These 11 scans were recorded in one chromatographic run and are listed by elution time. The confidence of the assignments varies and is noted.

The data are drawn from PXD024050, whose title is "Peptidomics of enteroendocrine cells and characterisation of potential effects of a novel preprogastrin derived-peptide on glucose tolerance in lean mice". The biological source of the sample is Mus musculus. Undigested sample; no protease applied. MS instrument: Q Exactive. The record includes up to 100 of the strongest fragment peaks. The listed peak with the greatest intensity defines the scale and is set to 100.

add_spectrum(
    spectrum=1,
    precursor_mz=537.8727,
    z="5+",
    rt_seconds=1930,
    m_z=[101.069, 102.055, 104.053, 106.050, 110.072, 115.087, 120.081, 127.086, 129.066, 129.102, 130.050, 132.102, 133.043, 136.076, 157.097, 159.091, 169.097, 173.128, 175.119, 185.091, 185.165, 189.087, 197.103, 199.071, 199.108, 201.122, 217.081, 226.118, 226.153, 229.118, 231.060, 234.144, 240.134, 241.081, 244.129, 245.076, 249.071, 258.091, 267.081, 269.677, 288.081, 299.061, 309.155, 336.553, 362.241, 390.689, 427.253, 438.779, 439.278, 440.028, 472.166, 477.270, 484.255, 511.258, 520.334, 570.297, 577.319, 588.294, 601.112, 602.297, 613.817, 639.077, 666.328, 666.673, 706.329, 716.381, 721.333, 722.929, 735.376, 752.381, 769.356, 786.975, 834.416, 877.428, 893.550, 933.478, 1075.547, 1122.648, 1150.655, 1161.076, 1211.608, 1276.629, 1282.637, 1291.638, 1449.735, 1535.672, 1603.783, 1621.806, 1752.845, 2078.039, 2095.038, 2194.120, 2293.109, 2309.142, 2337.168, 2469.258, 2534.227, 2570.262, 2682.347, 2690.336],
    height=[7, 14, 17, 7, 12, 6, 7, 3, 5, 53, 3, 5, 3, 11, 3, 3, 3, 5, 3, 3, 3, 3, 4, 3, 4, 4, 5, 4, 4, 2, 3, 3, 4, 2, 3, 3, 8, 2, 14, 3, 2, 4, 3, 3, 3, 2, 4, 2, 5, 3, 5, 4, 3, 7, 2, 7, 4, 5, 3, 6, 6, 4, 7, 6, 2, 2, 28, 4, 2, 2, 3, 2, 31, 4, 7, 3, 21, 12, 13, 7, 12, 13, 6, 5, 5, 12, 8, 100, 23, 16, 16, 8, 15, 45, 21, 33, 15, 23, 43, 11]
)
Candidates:
  GRPKVVKQPC[Carbamidomethyl]PSDGDMVIDEDKSK	0.99
Molecular formula: C112H189N33O39S2 | Source protein: PC4 and SFRS1-interacting protein (Psip1, Q99JF8) | Residues: 194-217 | Species: Mus musculus | Residues the ladder does not order: G1-K4, V6-Q8, P9-C10, P11-D13, G14-D15, D19-E20, S23-K24
Peak annotations: b15 (1621.806), y1-H2O (129.102), y7 (834.416), y6 (721.333), b16 (1752.845), M immonium (104.053), E immonium (102.055), b10 (1150.655), a10 (1122.648), y14 (1535.672), b15-H2O (1603.783), b8 (893.550), Q immonium (101.069), y5-H2O (588.294), internal PSDGD (472.166), b4 (439.278), b13 (1449.735), b2-NH3 (197.103), y4 (477.270), y3 (362.241), b5 2+ (269.677), C(cam) immonium (133.043), y8 (933.478), y2 (234.144), b5-H2O (520.334), b8-NH3 2+ (438.779), b13-H2O 2+ (716.381), internal DGD (288.081)

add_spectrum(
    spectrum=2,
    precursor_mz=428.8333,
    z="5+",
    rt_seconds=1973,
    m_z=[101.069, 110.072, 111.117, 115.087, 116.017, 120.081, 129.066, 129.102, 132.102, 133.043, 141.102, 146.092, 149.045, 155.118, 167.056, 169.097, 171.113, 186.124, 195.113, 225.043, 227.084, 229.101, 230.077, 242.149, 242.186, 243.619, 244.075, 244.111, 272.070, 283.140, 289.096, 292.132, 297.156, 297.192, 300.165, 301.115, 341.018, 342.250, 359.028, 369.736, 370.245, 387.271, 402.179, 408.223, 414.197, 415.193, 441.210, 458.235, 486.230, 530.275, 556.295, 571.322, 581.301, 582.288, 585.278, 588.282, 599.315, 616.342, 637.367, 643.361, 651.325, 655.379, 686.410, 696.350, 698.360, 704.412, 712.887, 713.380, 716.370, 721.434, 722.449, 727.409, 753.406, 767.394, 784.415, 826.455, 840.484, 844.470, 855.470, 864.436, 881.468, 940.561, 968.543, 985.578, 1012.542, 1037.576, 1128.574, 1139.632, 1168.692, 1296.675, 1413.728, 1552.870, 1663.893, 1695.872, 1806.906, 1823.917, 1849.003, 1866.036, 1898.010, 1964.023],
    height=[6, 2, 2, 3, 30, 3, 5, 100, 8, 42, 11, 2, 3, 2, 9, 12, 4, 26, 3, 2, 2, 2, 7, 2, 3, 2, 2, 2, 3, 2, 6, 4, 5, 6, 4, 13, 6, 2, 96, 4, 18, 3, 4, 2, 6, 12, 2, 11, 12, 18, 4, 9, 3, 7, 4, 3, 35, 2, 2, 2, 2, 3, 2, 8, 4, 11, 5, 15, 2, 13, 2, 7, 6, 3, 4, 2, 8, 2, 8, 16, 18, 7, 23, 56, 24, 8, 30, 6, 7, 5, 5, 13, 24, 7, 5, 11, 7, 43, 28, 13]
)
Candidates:
  GKNDAIKIGAC[Carbamidomethyl]PAKKPAQC[Carbamidomethyl]L	0.99
Molecular formula: C91H158N28O27S2 | Source protein: Antileukoproteinase (Slpi, P97430) | Residues: 26-45 | Species: Mus musculus | Residues the ladder does not order: G1-K2, G9-A10, P12-A13, P16-Q18
Peak annotations: C(cam) immonium (133.043), b6 (599.315), b11 (1128.574), b2 (186.124), y9 (1012.542), b10 (968.543), internal KIGA (370.245), b15 (1552.870), internal NDA (301.115), b5 (486.230), b4 (415.193), b2-NH3 (169.097), y17-NH3 (1823.917), a5 (458.235), a6 (571.322), b8 (840.484), y1 (132.102), b6-NH3 (582.288), a10 (940.561), b7 (727.409), b18 (1849.003), internal GAC[Carbamidomethyl] (289.096), internal PAK (297.192), internal NDAI (414.197), internal PAQ (297.156), b14 2+ (712.887), b13 (1296.675), y13 (1413.728), y3-H2O (402.179), y2 (292.132), b3 (300.165), b6-H2O (581.301), y5 (588.282), b5 2+ (243.619), y7 (844.470), b3-NH3 (283.140), y6 (716.370), internal IGA (242.149)

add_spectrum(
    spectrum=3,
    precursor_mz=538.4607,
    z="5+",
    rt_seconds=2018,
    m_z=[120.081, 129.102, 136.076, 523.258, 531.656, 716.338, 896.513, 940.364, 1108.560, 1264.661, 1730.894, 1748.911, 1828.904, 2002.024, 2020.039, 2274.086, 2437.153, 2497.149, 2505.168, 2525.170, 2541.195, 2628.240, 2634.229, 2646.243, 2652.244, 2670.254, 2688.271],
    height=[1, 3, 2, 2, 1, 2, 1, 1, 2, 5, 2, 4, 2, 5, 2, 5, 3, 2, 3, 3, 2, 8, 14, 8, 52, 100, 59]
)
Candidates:
  [Acetyl]-SSYSSDRDRGRDRGFGAPRFGGSR	0.60
Peak annotations: p (2688.271), y18-H2O (2002.024), y12 (1264.661), y16 (1748.911), y23-H2O (2541.195), y18 (2020.039), y16-H2O (1730.894), y11 (1108.560), Y immonium (136.076), y5 (523.258), b8 (940.364), F immonium (120.081)

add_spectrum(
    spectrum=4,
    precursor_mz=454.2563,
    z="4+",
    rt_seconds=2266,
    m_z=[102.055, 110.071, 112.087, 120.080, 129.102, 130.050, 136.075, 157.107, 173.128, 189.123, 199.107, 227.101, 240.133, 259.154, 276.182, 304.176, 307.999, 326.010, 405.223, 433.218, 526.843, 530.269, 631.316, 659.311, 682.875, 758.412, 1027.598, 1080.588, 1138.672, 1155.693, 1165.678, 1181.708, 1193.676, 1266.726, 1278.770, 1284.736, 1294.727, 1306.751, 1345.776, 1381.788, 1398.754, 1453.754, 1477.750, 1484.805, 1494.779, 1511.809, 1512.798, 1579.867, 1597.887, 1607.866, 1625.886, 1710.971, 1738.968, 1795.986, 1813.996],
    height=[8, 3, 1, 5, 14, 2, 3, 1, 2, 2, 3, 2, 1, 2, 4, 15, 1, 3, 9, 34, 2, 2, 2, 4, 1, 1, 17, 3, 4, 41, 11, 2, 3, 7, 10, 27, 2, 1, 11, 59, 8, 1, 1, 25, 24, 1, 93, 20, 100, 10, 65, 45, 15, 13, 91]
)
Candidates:
  RFEPEKLREGRNIIG	0.99
Molecular formula: C79H132N26O23 | Source protein: Calponin-1 (Cnn1, Q08091) | Residues: 151-165 | Species: Mus musculus | Residues the ladder does not order: R1-F2, L7-R8, E9-R11
Peak annotations: a13 (1597.887), b12 (1512.798), p (1813.996), b13 (1625.886), y12 (1381.788), a14 (1710.971), y10 (1155.693), b3 (433.218), y11 (1284.736), a12 (1484.805), b12-H2O (1494.779), y9 (1027.598), b14 (1738.968), b2 (304.176), b13-H2O (1607.866), a3 (405.223), E immonium (102.055), b11 (1398.754), y11-H2O (1266.726), F immonium (120.080), b5 (659.311), y10-NH3 (1138.672), a2 (276.182), internal EP-CO (199.107), y2 (189.123), a5 (631.316), internal EP (227.101), b4 (530.269), y7 (758.412), R-NH3 immonium (112.087)

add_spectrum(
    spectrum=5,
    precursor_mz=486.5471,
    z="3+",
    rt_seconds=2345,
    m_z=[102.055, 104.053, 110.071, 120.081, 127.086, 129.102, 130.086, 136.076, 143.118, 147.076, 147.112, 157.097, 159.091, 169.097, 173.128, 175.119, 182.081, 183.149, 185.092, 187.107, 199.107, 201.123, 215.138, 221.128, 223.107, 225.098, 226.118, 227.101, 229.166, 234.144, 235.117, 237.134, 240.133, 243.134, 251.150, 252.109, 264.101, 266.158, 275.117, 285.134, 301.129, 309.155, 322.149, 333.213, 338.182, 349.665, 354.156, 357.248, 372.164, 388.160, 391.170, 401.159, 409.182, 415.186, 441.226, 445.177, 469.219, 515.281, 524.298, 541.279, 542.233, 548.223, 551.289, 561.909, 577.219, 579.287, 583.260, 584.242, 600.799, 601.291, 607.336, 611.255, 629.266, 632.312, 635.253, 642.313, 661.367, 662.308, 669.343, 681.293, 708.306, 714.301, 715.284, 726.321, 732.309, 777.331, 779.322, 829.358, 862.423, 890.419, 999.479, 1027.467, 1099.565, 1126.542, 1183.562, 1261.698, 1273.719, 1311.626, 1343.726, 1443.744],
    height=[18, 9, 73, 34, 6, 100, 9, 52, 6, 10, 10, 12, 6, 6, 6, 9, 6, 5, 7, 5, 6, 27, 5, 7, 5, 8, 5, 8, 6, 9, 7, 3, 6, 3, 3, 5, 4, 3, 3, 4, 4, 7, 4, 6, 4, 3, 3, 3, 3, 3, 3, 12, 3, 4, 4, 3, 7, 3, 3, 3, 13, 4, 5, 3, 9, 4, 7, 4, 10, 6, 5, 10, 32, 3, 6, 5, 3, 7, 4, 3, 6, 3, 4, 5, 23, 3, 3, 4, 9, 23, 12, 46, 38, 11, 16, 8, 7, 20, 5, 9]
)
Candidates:
  SPSHYGPPSFHNM	0.99
Molecular formula: C65H88N18O19S | Source protein: Clusterin (Clu, Q06890) | Residues: 230-242 | Species: Mus musculus | Residues the ladder does not order: S1-P2, S3-H4, Y5-G6, N12-M13
Peak annotations: H immonium (110.071), Y immonium (136.076), F immonium (120.081), b6 (629.266), y6 (732.309), internal PSHYG (542.233), y3 (401.159), a2 (157.097), b6-H2O (611.255), M immonium (104.053), b2 (185.092), internal PSFH (469.219), internal PSFHN (583.260), y5 (635.253), b7-H2O (708.306), b7 (726.321), y4 (548.223), y7 2+ (415.186), y6-NH3 (715.284), y2 (264.101), y7 (829.358), internal PSH (322.149), internal SFH-H2O (354.156), internal SHY (388.160), internal SFH (372.164), y6-H2O (714.301), b4-H2O (391.170), b4 (409.182)

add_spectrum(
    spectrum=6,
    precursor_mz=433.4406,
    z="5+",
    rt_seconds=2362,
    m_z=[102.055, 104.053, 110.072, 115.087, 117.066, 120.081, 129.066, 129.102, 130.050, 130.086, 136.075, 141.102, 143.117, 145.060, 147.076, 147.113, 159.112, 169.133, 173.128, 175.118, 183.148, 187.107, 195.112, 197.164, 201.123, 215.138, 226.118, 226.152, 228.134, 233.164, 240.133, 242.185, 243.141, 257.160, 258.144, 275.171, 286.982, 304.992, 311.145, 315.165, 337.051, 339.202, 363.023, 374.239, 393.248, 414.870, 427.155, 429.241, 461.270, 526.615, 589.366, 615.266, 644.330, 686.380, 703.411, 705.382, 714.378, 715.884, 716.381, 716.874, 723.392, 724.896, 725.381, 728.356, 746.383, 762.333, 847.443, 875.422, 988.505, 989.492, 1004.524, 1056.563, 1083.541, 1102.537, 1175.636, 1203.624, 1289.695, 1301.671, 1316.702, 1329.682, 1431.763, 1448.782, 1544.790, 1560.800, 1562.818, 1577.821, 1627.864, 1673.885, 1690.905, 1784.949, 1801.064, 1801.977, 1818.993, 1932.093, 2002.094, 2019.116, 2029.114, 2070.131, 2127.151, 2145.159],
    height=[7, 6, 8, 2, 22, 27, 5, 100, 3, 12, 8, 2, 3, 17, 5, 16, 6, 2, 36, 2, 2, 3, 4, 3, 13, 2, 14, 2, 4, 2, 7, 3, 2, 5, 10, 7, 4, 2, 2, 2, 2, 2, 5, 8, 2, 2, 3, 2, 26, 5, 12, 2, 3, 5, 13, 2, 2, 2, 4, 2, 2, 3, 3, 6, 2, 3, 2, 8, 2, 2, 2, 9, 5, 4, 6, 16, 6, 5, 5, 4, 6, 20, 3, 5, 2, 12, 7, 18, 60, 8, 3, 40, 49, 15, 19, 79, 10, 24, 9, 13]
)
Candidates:
  GSSLKIEERAEFLNKSVQK	0.99
Molecular formula: C94H159N27O31 | Source protein: Caldesmon 1 (Cald1, E9QA15) | Residues: 617-635 | Species: Mus musculus | Residues the ladder does not order: G1-S2, E8-L13
Peak annotations: y1-H2O (129.102), y17 (2019.116), y14 (1690.905), y15 (1818.993), y15-NH3 (1801.977), internal SL-CO (173.128), F immonium (120.081), y4 (461.270), a2 (117.066), y12 (1448.782), y17-NH3 (2002.094), y14-NH3 (1673.885), b2 (145.060), y1 (147.113), y16 (1932.093), y6 (703.411), internal SL (201.123), y5 (589.366), y1-NH3 (130.086), y13 (1577.821), y2-NH3 (258.144), y3 (374.239), E immonium (102.055), y2 (275.171), internal SV-CO (159.112), y12-NH3 (1431.763), y6-NH3 (686.380), y13-NH3 (1560.800), y2-H2O (257.160), y13 3+ (526.615), b12-H2O (1329.682), y12-NH3 2+ (716.381), b5-H2O 2+ (228.134), internal SV (187.107), y12 2+ (724.896), internal LK (242.185), y12-H2O 2+ (715.884), internal NKSV (429.241), internal SVQ (315.165)

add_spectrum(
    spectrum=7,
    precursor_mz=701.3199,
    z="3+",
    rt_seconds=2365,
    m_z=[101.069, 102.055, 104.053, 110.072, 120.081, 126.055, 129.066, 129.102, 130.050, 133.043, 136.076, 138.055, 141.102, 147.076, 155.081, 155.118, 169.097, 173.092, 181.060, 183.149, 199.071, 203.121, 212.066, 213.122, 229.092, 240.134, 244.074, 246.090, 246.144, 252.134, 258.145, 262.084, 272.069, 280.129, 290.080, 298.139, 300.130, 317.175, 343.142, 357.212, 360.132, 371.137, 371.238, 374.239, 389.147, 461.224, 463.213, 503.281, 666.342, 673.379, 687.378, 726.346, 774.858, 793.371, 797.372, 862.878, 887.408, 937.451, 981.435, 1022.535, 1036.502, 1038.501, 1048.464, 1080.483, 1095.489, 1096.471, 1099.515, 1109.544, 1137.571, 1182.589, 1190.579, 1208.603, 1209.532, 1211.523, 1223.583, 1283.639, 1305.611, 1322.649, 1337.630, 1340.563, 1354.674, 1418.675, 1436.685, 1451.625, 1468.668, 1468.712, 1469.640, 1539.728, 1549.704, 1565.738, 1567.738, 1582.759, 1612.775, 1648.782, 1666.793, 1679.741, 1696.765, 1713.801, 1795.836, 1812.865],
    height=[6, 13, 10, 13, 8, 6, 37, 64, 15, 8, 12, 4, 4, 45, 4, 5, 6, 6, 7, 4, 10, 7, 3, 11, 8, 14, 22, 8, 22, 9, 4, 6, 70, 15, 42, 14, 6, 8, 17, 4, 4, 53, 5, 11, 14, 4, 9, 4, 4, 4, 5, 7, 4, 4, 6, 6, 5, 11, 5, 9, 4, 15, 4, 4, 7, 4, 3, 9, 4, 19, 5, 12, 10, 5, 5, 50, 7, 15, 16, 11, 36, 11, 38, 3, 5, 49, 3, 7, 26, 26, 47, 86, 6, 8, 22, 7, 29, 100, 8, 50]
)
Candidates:
  EC[Carbamidomethyl]VMNNATC[Carbamidomethyl]TRVYEKVQ	0.99
Molecular formula: C85H140N26O30S3 | Source protein: Fatty acid-binding protein 5 (Fabp5, Q05816) | Residues: 119-135 | Species: Mus musculus | Residues the ladder does not order: E1-C2, C9-V12
Peak annotations: y14 (1713.801), y13 (1582.759), b2-H2O (272.069), b3-H2O (371.137), y10 (1283.639), y15 (1812.865), y12 (1468.712), y1 (147.076), b2 (290.080), y1-H2O (129.066), y11 (1354.674), y14-NH3 (1696.765), y13-NH3 (1565.738), y2 (246.144), y9 (1182.589), y1-NH3 (130.050), internal EK-H2O (240.134), b3 (389.147), a1 (102.055), Y immonium (136.076), y3 (374.239), M immonium (104.053), internal NN (229.092), y15-NH3 (1795.836), internal MN (246.090), C(cam) immonium (133.043), y12-NH3 2+ (726.346), internal NNA (300.130), a2 (262.084), internal AT (173.092), y5 (666.342), y4 (503.281), y3-NH3 (357.212), internal MNN (360.132), internal EK (258.145), internal AT-H2O (155.081)

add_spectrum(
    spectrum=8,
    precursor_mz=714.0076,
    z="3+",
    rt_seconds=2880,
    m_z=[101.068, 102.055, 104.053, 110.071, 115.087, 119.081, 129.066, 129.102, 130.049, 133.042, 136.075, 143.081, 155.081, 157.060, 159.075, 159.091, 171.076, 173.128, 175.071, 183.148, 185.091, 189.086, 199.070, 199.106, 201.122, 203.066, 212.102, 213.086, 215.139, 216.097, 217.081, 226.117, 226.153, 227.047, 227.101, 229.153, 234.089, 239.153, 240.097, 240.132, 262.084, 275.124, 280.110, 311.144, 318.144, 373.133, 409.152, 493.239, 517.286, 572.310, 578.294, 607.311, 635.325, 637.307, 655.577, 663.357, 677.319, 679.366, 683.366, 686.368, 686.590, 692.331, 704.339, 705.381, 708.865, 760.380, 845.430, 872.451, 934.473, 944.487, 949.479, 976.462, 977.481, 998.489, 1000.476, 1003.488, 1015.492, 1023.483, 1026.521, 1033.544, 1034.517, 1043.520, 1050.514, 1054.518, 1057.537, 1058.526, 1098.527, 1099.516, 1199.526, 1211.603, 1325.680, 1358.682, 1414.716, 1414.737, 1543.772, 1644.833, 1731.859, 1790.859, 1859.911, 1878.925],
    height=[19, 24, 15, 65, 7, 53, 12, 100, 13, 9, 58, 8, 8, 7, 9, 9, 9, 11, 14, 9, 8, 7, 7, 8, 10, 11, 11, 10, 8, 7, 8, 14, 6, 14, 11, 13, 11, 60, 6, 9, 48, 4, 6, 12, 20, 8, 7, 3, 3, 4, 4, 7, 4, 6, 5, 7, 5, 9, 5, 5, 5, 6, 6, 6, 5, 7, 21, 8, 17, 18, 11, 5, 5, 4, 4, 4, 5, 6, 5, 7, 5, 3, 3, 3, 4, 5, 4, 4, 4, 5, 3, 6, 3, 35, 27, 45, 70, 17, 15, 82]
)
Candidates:
  TC[Carbamidomethyl]FSTEGPNLVTRC[Carbamidomethyl]KDALA	0.99
Molecular formula: C89H146N26O31S2 | Source protein: Albumin (Alb, P07724) | Residues: 590-608 | Species: Mus musculus | Residues the ladder does not order: T1-C2, P8-L10, T12-R13, C14-A19
Peak annotations: y17 (1878.925), y16 (1731.859), b2 (262.084), y15 (1644.833), y13 (1414.737), y14 (1543.772), E immonium (102.055), y8 (934.473), a2 (234.089), C(cam) immonium (133.042), y12 2+ (679.366), y9 (1033.544), b3 (409.152), y6 (677.319)

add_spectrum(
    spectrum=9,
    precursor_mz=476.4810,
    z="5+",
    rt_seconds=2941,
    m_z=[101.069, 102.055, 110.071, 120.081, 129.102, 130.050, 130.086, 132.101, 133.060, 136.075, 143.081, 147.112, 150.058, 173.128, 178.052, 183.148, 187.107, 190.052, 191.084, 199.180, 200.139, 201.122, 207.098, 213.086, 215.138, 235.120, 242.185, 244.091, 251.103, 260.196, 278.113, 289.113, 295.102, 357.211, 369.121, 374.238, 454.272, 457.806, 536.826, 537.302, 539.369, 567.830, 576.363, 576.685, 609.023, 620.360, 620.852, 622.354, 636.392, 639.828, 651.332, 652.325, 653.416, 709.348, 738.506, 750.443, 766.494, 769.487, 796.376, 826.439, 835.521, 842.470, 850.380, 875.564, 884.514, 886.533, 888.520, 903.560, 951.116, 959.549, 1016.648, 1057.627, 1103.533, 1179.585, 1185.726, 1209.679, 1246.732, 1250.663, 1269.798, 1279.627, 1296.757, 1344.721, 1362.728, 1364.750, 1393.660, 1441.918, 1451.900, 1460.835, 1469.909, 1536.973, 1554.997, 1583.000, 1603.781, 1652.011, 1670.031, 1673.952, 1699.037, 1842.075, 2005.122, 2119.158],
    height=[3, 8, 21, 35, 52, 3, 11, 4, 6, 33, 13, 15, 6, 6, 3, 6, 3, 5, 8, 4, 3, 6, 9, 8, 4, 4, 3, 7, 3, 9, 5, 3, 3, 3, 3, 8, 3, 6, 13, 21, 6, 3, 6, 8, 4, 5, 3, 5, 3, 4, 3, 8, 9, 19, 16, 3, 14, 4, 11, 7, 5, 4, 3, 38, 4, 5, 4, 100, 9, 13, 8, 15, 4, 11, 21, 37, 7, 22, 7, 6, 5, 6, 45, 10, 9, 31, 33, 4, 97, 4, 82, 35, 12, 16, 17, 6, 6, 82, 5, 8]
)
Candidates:
  RRLVQIHIPRLSISGDYNLK	0.99
Molecular formula: C106H180N34O28 | Source protein: Alpha-1-antitrypsin 1-2 (Serpina1b, P22599) | Residues: 299-318 | Species: Mus musculus | Residues the ladder does not order: R1-Q5, P9-R10, L11-S12
Peak annotations: b7 (903.560), b12 (1469.909), a13 (1554.997), b16 (1842.075), y1-H2O (129.102), y12 (1362.728), a7 (875.564), b13 (1583.000), Y immonium (136.075), b12-H2O (1451.900), a12 (1441.918), H immonium (110.071), y4 (537.302), y6 (709.348), b14 (1670.031), b14-H2O (1652.011), a6 (738.506), y1 (147.112), b6 (766.494), y7 (796.376), y1-NH3 (130.086), b5 (653.416), y2 (260.196), y5 (652.325), b8 (1016.648), b18 (2119.158), y3 (374.238), b10 (1269.798), internal LS (201.122), internal LS-CO (173.128), y12-H2O (1344.721), b15 3+ (576.363), internal YN (278.113), b7-NH3 (886.533), b14 2+ (835.521), b17 (2005.122), Q immonium (101.069), b5-NH3 (636.392), y3-NH3 (357.211), y2-H2O (242.185), internal PRLS (454.272)

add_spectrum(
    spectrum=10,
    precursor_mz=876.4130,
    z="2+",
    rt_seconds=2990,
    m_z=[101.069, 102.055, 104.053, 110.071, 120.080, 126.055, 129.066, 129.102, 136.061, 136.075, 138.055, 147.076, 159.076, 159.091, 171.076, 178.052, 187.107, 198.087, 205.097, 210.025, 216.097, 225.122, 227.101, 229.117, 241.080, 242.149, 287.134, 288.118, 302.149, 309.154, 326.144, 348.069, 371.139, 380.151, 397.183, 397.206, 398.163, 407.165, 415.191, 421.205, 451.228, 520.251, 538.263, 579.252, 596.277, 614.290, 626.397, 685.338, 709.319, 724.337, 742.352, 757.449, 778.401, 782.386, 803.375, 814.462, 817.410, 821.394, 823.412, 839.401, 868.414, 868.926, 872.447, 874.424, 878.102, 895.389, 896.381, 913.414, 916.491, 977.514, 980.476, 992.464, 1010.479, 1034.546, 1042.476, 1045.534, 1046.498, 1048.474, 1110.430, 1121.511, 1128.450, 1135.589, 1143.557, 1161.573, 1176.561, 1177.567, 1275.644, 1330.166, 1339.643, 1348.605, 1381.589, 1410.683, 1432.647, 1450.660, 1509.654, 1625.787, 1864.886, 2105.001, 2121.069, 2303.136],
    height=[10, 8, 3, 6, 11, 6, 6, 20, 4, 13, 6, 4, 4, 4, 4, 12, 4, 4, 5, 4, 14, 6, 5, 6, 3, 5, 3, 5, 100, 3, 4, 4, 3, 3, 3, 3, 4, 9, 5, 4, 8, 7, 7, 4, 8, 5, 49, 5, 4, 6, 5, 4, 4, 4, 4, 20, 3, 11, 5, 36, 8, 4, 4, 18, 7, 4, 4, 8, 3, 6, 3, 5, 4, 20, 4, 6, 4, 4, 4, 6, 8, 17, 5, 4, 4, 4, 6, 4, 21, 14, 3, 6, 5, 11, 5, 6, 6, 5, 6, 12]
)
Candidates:
  GSQGGAGVQGNPGPQGTPW	0.90
Molecular formula: C74H110N24O26 | Source protein: Dermokine (Dmkn, Q6P253) | Residues: 136-154 | Species: Mus musculus | Residues the ladder does not order: G1-V8, G10-N11, P14-T17
Peak annotations: y2 (302.149), y8 (839.401), y14-NH3 (1348.605), y8-H2O (821.394), b17 (1450.660), b11 (913.414), b8-H2O (596.277), internal PGPQGT (538.263), y11-NH3 (1121.511), b9-H2O (724.337), y6 (685.338), b12-H2O (992.464), b9 (742.352), y1 (205.097), b17-H2O (1432.647), b8 (614.290), W immonium (159.091), b11-NH3 (896.381), internal GNPG (326.144), b11-H2O (895.389), b12 (1010.479), internal QGT (287.134), internal QGNP (397.183)

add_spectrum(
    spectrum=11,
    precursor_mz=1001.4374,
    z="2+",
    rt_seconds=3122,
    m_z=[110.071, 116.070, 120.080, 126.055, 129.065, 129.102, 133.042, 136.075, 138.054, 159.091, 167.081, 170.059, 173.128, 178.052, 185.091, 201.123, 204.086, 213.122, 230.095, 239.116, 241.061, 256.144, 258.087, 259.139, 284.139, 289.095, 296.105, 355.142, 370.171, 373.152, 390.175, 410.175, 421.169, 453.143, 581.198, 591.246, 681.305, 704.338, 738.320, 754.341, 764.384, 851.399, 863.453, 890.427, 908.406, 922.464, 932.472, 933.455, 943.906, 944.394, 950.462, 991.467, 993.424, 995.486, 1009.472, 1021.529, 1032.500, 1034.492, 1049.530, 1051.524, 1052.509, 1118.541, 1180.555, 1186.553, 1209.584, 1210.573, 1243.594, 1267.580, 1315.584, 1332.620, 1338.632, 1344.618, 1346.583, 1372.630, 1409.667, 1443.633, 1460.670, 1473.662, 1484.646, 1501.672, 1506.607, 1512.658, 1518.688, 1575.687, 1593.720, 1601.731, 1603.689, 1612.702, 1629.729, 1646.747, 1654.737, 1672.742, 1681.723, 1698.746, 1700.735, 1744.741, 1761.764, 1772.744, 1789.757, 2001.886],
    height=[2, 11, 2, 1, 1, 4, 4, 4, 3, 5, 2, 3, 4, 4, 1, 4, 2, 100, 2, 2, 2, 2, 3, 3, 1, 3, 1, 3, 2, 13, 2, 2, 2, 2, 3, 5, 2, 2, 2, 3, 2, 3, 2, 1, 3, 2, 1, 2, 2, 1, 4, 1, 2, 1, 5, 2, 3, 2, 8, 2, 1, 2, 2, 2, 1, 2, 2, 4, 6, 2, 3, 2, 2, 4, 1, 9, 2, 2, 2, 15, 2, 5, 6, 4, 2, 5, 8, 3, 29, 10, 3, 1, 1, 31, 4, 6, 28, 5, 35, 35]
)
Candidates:
  WPGPC[Carbamidomethyl]RPVVC[Carbamidomethyl]YEQC[Carbamidomethyl]PP	0.99
Molecular formula: C88H128N24O24S3 | Source protein: Small proline-rich protein 2A1 (Sprr2a1, Q9CQK8) | Residues: 50-65 | Species: Mus musculus | Residues the ladder does not order: G3-R6, C10-Y11
Peak annotations: y2 (213.122), b14 (1789.757), b13 (1629.729), a14 (1761.764), b12 (1501.672), y3 (373.152), y1 (116.070), b9 (1049.530), a13 (1601.731), b14-NH3 (1772.744), W immonium (159.091), C(cam) immonium (133.042), b11 (1372.630), Y immonium (136.075), y14-H2O (1700.735), b8 (950.462), b9-NH3 (1032.500), y15 2+ (908.406), b13-NH3 (1612.702), y3-H2O (355.142), b7 (851.399), internal C[Carbamidomethyl]YEQ (581.198), b6 (754.341), internal QC[Carbamidomethyl] (289.095), a8 (922.464), a2 (256.144), b12-NH3 (1484.646), internal YEQ (421.169), b15 2+ (943.906), internal C[Carbamidomethyl]YE (453.143), b2 (284.139)